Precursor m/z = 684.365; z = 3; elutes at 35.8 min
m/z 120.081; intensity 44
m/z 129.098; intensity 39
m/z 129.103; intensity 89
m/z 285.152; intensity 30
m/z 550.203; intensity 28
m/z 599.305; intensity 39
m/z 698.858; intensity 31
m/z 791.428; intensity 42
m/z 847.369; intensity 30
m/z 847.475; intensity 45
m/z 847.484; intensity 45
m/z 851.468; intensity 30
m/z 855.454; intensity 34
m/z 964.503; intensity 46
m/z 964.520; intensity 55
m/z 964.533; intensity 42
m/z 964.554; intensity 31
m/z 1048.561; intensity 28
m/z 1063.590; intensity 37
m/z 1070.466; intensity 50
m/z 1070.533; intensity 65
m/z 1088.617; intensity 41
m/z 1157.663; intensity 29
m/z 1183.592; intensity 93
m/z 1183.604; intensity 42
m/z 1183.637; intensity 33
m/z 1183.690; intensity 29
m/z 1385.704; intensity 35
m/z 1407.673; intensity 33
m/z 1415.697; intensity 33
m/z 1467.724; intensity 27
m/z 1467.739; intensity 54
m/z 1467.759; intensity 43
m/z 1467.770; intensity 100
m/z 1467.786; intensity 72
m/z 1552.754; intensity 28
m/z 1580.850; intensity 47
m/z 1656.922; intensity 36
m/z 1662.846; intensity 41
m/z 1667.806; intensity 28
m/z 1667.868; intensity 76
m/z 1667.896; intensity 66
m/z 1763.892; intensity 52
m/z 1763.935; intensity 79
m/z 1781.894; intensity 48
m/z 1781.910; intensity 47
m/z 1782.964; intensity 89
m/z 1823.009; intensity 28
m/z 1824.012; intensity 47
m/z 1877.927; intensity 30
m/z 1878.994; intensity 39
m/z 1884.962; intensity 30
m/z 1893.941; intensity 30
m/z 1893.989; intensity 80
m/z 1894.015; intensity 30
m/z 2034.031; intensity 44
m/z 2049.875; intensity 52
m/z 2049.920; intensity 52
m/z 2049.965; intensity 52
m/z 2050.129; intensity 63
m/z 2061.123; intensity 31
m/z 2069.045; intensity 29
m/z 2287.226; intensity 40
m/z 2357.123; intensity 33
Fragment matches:
| m/z | ion |
|---|---|
| 855.45 | y7 |
| 1070.53 | y9 +SQ |
| 1183.60 | y10 +L |
| 698.86 | y12 2+ +NV |
| 1467.76 | y13 +A |
| 1580.85 | y14 +L |
| 1667.87 | y15 +S |
| 1781.91 | y16 +N |
| 1763.89 | y16-H2O |
| 1877.93 | y17-NH3 |
| 851.47 | b9-NH3 |
| 964.55 | b10-NH3 |
| 129.10 | a2 |
| 285.15 | int(ANV) |
ID: GVLNSLANVLSQHLNQKDT
Confidence: fairly confident, 90%
Theoretical neutral mass: 2050.0807 Da | Bond coverage: 8 of 18 | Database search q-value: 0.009 | Species: Homo sapiens | Observed mass: 2050.073 Da | Order taken from the database: G1-L3, N8-V9, S11-Q12, H13-T19

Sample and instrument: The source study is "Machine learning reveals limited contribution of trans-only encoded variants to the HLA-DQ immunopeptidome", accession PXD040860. The sample under study is from Homo sapiens. The sample: run type: fraction series; strain: IHW09013; material: HLA-homozygous B lymphoblastoid cells; medium: RPMI with 15% fetal bovine serum and sodium pyruvate; extract: HLA-DQ-bound peptides (SPVL3 antibody affinity eluate); fraction: RP-HPLC fraction 26. Enzyme: none (no digestion step). MS used: TripleTOF 5600.